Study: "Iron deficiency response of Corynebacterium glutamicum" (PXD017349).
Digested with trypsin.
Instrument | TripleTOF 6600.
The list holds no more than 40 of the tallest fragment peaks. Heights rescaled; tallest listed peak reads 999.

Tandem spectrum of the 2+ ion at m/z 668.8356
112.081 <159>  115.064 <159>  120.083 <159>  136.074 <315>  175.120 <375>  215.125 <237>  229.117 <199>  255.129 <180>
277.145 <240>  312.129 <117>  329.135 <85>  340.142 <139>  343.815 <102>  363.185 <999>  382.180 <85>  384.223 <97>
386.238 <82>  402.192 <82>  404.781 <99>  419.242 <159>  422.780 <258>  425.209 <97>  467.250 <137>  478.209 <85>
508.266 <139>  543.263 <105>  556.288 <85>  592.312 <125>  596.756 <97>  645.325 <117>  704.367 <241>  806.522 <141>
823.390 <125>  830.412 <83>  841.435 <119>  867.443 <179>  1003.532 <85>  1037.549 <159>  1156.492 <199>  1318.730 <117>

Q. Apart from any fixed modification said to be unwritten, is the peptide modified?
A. No reportable modification.

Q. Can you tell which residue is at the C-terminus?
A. R = arginine.

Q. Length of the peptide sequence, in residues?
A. Length: 13 residues.

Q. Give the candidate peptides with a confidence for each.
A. {"GGNAGLYLLDGMR": "99%"}

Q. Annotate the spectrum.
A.
363.19: y3
175.12: y1
136.07: Y immonium
704.37: y6
867.44: y7
1037.55: y9
478.21: y4

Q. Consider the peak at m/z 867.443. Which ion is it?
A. Peak at m/z 867.443, assigned y7: the last 7 residues (YLLDGMR), charge 1+.

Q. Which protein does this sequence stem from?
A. Cmt2 (cmt2, Q8NLR1), residues 84 to 96.

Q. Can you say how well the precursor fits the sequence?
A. Against the calculated m/z of 668.8375, the error is -2.9 ppm.

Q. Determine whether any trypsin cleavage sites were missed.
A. No.